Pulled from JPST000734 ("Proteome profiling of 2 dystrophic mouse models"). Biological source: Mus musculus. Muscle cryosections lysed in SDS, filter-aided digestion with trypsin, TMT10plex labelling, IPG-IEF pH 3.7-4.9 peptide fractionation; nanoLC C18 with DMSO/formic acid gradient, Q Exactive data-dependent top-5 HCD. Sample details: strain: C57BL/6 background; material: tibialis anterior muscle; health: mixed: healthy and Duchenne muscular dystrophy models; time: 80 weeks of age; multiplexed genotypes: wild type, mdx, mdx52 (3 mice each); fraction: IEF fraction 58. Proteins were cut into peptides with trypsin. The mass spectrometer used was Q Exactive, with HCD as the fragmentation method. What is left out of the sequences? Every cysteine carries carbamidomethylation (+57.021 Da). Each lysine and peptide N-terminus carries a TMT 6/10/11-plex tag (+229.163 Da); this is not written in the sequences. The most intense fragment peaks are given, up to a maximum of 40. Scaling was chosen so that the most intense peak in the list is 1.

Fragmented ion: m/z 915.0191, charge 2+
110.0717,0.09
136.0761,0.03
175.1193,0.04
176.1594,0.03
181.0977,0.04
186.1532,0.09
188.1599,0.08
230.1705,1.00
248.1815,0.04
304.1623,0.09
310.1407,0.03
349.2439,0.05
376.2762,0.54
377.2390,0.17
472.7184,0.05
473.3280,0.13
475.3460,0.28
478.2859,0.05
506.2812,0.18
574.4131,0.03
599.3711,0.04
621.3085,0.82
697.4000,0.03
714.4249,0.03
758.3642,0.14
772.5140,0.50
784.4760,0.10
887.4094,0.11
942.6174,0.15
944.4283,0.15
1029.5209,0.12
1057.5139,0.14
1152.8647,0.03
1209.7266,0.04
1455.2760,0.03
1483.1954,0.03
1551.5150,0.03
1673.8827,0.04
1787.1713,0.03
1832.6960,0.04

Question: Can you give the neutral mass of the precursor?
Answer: The neutral mass is 1828.024 Da, from (m/z − 1.00728) × 2.

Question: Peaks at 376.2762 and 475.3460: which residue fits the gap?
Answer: The spacing comes out at 99.0698. That corresponds to valine (V), residue mass 99.0684.

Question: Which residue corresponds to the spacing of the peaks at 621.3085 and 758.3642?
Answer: They sit 137.0557 apart, and that matches histidine (H) (residue mass 137.0589).

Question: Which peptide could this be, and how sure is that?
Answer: FEDHEGLPTVVK
Probability correct: 99%

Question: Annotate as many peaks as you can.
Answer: 230.1705 (whole tag), 621.3085 (b3), 376.2762 (y1), 772.5140 (y5), 475.3460 (y2), 506.2812 (b2), 377.2390 (b1), 944.4283 (b6), 942.6174 (y7), 758.3642 (b4), 1057.5139 (b7), 1029.5209 (a7), 887.4094 (b5), 110.0717 (Imm-H), 349.2439 (a1), 472.7184 (b6^2+), 478.2859 (a2), 574.4131 (y3)

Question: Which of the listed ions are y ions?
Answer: y1, y2, y3, y5 and y7.

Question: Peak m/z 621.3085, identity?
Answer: That's b3 at m/z 621.3085, in other words the first 3 residues (FED), charge 1+.

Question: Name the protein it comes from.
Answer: Cysteine--tRNA ligase, cytoplasmic (Cars1, Q9ER72), residues 712 to 723.

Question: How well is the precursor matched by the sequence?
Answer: Against the calculated m/z of 915.0141, the error is +5.5 ppm.